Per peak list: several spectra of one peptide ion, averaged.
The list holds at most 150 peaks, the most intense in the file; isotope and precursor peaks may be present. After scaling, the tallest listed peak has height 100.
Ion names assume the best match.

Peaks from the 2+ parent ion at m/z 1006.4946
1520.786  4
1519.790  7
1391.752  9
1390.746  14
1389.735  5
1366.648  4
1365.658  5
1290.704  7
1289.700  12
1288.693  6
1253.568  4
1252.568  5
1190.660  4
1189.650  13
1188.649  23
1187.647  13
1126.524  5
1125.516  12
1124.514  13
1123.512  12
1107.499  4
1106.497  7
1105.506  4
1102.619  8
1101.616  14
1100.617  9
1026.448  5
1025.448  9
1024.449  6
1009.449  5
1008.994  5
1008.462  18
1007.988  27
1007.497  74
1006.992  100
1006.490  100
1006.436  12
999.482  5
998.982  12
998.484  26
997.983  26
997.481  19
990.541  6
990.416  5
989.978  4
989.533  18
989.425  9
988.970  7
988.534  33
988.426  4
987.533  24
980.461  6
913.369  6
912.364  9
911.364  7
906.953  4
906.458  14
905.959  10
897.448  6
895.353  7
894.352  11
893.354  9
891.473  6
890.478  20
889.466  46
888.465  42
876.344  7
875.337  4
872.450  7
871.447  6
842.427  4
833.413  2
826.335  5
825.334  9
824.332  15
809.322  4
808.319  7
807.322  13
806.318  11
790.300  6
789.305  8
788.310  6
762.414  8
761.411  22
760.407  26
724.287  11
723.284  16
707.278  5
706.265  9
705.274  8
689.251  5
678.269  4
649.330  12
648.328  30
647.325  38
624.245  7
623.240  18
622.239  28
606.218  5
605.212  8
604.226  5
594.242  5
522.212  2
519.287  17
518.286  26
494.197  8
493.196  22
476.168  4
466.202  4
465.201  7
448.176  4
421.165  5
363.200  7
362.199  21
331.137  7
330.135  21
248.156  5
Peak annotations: 248.156 = y2; 330.135 = b3; 331.137 = b3 M+1; 362.199 = y3; 363.200 = y3 M+1; 421.165 = internal QYE; 465.201 = a4; 466.202 = a4 M+1; 476.168 = b4-NH3; 493.196 = b4; 494.197 = b4 M+1; 518.286 = y5; 519.287 = y5 M+1; 522.212 = internal QYET; 594.242 = a5; 604.226 = b5-H2O; 605.212 = b5-NH3; 606.218 = b5-NH3 M+1; 622.239 = b5; 623.240 = b5 M+1; 624.245 = b5 M+2; 647.325 = y6; 648.328 = y6 M+1; 649.330 = y6 M+2; 705.274 = b6-H2O; 706.265 = b6-NH3; 707.278 = b6-NH3 M+1; 723.284 = b6; 724.287 = b6 M+1; 760.407 = y7; 761.411 = y7 M+1; 762.414 = y7 M+2; 806.318 = b7-H2O; 807.322 = b7-NH3; 808.319 = b7-NH3 M+1; 809.322 = b7-NH3 M+2; 824.332 = b7; 825.334 = b7 M+1; 826.335 = b7 M+2; 833.413 = y15-NH3²⁺; 871.447 = y8-H2O; 872.450 = y8-NH3; 889.466 = y8; 890.478 = y8 M+1; 891.473 = y8 M+2; 893.354 = b8-H2O; 894.352 = b8-NH3; 895.353 = b8-NH3 M+1; 897.448 = y16-NH3²⁺; 905.959 = y16²⁺; 906.458 = y16²⁺ M+1; 906.953 = y16²⁺ M+2; 911.364 = b8; 988.534 = y9; 989.533 = y9 M+1; 990.541 = y9 M+2; 997.481 = parent-H2O²⁺; 997.983 = parent-NH3²⁺; 998.484 = parent-NH3²⁺ M+1; 998.982 = parent-NH3²⁺ M+2; 999.482 = parent-NH3²⁺ M+3; 1006.490 = parent²⁺; 1006.992 = parent²⁺ M+1; 1007.497 = parent²⁺ M+2; 1007.988 = parent²⁺ M+3; 1024.449 = b9; 1101.616 = y10; 1102.619 = y10 M+1; 1105.506 = b10-H2O; 1106.497 = b10-NH3; 1107.499 = b10-NH3 M+1; 1123.512 = b10; 1124.514 = b10 M+1; 1125.516 = b10 M+2; 1126.524 = b10 M+3; 1188.649 = y11; 1189.650 = y11 M+1; 1190.660 = y11 M+2; 1252.568 = b11; 1253.568 = b11 M+1; 1289.700 = y12; 1290.704 = y12 M+1; 1365.658 = b12; 1366.648 = b12 M+1; 1390.746 = y13; 1391.752 = y13 M+1; 1519.790 = y14; 1520.786 = y14 M+1
Sequence: SNQYETTSLVQ[Deamidated]IEGVNTK
Match confidence: confident
Modified residues: deamidation on Q11 | Molecular formula: C85H138N22O34 | Theoretical neutral mass: 2010.9746 Da | Bond coverage: 14 of 17 | Order not shown by the fragments: S1-N2, G14-V15, T17-K18

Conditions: The sample originates from Zea mays. Fragmented by CID.